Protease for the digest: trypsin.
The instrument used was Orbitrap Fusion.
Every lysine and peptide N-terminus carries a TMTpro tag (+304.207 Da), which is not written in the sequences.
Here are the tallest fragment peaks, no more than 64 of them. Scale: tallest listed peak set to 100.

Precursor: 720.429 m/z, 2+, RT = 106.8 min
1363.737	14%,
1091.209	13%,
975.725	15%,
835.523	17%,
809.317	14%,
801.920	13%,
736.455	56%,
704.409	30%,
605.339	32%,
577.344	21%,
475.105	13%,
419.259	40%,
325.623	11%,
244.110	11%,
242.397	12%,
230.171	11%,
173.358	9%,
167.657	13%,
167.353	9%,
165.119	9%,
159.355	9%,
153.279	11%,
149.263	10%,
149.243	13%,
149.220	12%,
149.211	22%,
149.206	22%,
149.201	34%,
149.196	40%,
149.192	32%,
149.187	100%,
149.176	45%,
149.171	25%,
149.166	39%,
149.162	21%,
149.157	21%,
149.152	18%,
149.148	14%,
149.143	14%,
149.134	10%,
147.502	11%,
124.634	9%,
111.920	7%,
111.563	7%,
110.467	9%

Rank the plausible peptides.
{"NWVPTSK": "strong"}

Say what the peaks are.
y4	736.46
y5	835.52
b1	419.26
b2	605.34
b3	704.41
a2	577.34

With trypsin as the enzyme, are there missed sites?
No, none.